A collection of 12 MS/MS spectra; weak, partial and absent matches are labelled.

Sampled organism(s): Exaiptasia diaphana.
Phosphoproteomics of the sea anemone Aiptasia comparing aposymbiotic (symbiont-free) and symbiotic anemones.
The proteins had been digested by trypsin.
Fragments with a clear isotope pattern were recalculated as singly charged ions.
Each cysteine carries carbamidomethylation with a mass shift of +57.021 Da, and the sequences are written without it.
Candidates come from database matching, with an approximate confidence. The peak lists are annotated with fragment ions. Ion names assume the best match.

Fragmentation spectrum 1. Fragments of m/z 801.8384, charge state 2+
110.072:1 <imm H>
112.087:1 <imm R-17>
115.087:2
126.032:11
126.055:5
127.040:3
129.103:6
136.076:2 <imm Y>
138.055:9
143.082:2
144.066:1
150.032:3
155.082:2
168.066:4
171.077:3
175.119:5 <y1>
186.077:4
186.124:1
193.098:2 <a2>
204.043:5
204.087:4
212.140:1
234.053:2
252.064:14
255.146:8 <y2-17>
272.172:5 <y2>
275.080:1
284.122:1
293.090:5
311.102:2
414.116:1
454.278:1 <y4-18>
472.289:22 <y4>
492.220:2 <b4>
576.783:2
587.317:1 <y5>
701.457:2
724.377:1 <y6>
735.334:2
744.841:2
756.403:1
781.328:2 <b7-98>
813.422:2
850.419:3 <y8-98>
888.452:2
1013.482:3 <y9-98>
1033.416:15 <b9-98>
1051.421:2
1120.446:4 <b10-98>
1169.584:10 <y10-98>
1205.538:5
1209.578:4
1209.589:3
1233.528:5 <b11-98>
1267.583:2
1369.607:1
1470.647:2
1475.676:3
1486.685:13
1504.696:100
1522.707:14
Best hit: GYDRYGS[+79.9663]HDSLPR - 99%
Mods: phosphorylation on S7
Backbone bonds with an ion: 6 of 12
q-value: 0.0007
Species: Exaiptasia diaphana

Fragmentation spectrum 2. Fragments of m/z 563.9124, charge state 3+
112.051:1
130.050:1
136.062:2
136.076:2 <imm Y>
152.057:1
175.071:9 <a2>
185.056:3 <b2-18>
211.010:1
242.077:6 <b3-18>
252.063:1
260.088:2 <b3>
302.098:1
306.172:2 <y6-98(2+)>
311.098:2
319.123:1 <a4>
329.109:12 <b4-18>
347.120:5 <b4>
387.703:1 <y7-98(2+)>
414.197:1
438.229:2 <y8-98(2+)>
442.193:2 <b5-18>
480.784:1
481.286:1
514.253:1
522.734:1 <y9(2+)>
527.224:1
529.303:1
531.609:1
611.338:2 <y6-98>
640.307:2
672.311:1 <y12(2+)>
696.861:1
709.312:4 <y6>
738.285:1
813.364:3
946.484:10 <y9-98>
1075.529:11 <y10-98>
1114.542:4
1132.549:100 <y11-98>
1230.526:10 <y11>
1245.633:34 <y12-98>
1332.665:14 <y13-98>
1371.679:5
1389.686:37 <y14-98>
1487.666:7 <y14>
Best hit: DSGSIGEATYPGRGS[+79.9663]R - 99%
Mods: phosphorylation on S15
Backbone bonds with an ion: 6 of 15
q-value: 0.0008
Species: Exaiptasia diaphana

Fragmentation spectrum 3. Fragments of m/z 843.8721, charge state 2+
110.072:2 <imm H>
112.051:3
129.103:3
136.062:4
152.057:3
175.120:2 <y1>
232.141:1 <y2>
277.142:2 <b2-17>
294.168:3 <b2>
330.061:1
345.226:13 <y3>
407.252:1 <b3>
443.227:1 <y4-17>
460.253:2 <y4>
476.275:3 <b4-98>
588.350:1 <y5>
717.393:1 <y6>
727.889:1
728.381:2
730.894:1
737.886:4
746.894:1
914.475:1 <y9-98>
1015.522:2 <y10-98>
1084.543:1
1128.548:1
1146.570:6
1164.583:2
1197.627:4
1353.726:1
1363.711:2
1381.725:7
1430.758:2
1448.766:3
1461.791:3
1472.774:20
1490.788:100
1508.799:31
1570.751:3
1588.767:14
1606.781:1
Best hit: HRLS[+79.9663]TAGS[+79.9663]EKDLGR - 80%; or HRLS[+79.9663]T[+79.9663]AGSEKDLGR - 5%
Positional isomers that this scan does not fully resolve.
Species: Exaiptasia diaphana

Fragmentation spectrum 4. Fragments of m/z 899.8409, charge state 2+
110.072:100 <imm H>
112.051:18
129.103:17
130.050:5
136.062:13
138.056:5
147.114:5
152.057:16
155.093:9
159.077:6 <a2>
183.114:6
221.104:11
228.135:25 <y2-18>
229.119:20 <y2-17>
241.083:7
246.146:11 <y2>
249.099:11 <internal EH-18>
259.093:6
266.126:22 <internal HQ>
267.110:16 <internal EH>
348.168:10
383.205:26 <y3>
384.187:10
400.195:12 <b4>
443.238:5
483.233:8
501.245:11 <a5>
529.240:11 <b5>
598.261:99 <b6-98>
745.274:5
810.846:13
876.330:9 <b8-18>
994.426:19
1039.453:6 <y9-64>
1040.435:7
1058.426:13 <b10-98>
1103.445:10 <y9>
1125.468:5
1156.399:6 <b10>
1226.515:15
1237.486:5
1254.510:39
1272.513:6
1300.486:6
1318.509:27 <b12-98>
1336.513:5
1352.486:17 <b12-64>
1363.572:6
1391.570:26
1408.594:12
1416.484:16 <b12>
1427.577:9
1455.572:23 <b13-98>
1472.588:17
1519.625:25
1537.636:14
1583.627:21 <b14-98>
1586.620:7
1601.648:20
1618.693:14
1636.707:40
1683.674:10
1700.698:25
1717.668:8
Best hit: DAGRES[+79.9663]PTM[+15.9949]DMEHQV - 99%
Mods: phosphorylation on S6 and oxidation on M9
Backbone bonds with an ion: 6 of 14
Species: Exaiptasia diaphana

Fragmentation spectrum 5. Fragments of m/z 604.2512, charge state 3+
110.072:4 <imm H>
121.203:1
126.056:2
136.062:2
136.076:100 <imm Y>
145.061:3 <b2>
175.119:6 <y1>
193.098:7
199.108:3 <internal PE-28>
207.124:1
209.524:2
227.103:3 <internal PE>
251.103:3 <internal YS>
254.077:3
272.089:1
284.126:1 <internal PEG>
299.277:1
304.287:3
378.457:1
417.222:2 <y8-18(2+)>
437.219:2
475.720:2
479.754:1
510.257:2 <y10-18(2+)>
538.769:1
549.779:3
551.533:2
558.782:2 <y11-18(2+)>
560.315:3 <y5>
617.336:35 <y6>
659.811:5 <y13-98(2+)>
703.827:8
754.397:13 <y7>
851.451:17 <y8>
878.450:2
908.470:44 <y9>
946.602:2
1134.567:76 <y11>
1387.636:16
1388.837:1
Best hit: SGYSS[+79.9663]DPEGPHGGTLNR - 90%; or SGYS[+79.9663]SDPEGPHGGTLNR - 5%
Positional isomers that this scan does not fully resolve.
Mods: phosphorylation on S5
Backbone bonds with an ion: 8 of 16

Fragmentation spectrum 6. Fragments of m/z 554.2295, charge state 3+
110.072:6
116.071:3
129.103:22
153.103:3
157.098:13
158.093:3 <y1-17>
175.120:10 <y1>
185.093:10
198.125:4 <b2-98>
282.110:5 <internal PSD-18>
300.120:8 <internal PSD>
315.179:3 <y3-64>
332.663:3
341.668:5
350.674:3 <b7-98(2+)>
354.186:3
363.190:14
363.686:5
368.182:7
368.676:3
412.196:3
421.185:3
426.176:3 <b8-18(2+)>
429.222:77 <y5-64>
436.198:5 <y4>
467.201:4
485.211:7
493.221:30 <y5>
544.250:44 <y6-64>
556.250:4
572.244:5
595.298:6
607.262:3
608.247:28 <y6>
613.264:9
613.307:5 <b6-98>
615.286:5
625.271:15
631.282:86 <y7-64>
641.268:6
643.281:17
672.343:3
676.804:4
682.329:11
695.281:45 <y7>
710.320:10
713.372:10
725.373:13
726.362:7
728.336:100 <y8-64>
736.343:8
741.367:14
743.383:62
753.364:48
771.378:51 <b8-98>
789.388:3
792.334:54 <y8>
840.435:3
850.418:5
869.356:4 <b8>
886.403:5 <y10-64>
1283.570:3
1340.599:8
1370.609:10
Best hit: KS[+79.9663]SRGDSAPSDGGGM[+15.9949]R - 70%; or KSS[+79.9663]RGDSAPSDGGGM[+15.9949]R - 20%; or KSSRGDS[+79.9663]APSDGGGM[+15.9949]R - 5%
Positional isomers that this scan does not fully resolve.
Species: Exaiptasia diaphana

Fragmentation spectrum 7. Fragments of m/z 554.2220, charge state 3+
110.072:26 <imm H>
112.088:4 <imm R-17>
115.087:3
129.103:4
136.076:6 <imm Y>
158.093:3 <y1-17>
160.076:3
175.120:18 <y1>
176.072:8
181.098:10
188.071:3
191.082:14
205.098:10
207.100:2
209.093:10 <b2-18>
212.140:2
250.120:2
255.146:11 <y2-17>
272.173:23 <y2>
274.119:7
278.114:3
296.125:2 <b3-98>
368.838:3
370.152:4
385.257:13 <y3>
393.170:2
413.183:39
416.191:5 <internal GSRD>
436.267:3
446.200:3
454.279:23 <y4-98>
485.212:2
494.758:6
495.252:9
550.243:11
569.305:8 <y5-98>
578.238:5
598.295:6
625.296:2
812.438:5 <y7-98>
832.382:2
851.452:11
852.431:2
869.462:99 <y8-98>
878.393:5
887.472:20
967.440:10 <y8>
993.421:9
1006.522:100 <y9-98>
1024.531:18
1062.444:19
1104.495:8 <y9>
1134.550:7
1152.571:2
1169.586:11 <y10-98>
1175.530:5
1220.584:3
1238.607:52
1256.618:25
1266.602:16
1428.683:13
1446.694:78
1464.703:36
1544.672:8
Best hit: EPS[+79.9663]YHGSRDS[+79.9663]LPR - 95%
Mods: phosphorylation on S3 and phosphorylation on S10
Backbone bonds with an ion: 5 of 12
Species: Exaiptasia diaphana

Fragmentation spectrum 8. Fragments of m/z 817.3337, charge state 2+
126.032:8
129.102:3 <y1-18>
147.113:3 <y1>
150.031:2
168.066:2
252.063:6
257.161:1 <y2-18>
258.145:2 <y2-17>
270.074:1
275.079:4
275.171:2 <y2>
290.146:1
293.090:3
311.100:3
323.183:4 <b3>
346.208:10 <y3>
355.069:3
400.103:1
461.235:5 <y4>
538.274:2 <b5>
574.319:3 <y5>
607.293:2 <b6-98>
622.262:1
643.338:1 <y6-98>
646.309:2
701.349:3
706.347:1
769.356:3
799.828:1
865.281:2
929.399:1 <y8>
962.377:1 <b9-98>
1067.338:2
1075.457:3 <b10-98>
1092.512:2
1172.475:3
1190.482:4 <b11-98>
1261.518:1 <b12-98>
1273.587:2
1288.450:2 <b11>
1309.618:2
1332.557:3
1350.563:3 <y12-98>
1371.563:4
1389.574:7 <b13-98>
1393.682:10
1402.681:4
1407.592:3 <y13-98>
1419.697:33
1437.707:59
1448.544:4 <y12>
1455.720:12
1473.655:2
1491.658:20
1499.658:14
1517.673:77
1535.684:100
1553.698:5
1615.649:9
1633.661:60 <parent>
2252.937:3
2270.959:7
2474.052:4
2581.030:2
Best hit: KGHSQS[+79.9663]STS[+79.9663]LDAQK - 60%; or KGHSQS[+79.9663]S[+79.9663]TSLDAQK - 15%; or KGHSQS[+79.9663]ST[+79.9663]SLDAQK - 5%; or KGHS[+79.9663]QSSTS[+79.9663]LDAQK - 5%
Positional isomers that this scan does not fully resolve.
Species: Exaiptasia diaphana

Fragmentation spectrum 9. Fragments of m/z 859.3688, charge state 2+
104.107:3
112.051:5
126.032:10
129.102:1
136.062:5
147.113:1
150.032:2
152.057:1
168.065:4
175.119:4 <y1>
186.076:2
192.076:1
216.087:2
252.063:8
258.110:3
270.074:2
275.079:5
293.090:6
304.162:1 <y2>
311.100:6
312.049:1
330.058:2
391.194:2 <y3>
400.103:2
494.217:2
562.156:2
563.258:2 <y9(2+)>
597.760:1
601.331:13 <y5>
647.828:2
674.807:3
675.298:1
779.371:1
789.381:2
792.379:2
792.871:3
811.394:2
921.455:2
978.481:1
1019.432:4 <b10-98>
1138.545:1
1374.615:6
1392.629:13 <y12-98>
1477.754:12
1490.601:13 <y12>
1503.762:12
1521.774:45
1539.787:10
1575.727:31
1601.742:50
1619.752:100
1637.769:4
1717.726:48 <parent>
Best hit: GGIPTS[+79.9663]SRNS[+79.9663]PISER - 65%; or GGIPTS[+79.9663]S[+79.9663]RNSPISER - 10%; or GGIPT[+79.9663]SSRNS[+79.9663]PISER - 5%; or GGIPTSS[+79.9663]RNS[+79.9663]PISER - 5%
Positional isomers that this scan does not fully resolve.
Species: Exaiptasia diaphana

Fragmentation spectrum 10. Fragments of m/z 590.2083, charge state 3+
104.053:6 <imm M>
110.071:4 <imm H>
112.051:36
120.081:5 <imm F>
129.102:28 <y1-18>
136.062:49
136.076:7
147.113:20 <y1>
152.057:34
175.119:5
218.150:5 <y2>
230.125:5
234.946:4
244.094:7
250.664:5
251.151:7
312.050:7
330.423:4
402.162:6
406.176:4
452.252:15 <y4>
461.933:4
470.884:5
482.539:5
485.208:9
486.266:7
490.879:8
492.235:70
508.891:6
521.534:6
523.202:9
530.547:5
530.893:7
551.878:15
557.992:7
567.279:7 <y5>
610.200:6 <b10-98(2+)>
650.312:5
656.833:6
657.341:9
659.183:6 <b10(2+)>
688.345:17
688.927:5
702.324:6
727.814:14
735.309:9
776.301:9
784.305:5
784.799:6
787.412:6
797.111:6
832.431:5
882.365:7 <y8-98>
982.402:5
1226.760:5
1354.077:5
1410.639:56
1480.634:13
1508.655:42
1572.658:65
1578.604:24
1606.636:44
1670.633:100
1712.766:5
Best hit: M[+15.9949]SLHS[+79.9663]HDS[+79.9663]MDFSAK - 35%; or M[+15.9949]S[+79.9663]LHSHDS[+79.9663]MDFSAK - 25%; or M[+15.9949]S[+79.9663]LHS[+79.9663]HDSMDFSAK - 20%; or MSLHS[+79.9663]HDS[+79.9663]M[+15.9949]DFSAK - 5%
Positional isomers that this scan does not fully resolve.

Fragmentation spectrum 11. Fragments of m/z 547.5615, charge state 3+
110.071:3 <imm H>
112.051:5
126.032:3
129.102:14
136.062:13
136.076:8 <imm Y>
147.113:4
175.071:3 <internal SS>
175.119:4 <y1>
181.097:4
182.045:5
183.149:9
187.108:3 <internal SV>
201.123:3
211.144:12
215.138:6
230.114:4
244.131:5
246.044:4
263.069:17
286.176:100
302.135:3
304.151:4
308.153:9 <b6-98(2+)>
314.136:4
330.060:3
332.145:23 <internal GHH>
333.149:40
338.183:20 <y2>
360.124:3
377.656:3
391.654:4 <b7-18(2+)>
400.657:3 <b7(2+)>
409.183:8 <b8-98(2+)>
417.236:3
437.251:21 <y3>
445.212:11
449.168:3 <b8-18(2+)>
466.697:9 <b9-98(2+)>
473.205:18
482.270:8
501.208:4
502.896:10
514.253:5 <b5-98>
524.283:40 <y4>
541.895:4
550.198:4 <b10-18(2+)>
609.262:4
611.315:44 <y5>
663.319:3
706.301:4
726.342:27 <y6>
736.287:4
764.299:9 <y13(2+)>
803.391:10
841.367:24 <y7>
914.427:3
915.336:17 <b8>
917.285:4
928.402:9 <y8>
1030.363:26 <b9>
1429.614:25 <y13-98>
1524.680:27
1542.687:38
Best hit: IGHHS[+79.9663]TSDDSSVYR - 90%; or IGHHST[+79.9663]SDDSSVYR - 5%
Positional isomers that this scan does not fully resolve.
Mods: phosphorylation on S5
Backbone bonds with an ion: 9 of 13
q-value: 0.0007
Species: Exaiptasia diaphana

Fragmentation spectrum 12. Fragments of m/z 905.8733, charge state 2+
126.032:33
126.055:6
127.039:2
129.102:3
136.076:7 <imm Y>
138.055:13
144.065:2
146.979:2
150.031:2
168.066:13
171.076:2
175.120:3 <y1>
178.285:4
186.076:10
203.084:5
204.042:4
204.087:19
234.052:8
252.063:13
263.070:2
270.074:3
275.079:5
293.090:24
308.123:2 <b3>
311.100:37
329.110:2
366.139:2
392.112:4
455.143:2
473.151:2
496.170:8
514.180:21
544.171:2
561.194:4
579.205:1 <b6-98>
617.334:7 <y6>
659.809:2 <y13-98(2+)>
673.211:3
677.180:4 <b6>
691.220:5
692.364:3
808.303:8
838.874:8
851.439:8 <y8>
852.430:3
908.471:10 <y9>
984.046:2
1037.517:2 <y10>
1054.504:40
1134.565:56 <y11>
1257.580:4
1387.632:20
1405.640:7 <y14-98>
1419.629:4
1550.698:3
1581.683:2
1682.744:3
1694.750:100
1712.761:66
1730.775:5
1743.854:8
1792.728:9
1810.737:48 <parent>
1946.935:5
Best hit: SGYSS[+79.9663]DPEGPHGGTLNR - 90%; or SGYS[+79.9663]SDPEGPHGGTLNR - 5%
Positional isomers that this scan does not fully resolve.
Mods: phosphorylation on S5
Backbone bonds with an ion: 7 of 16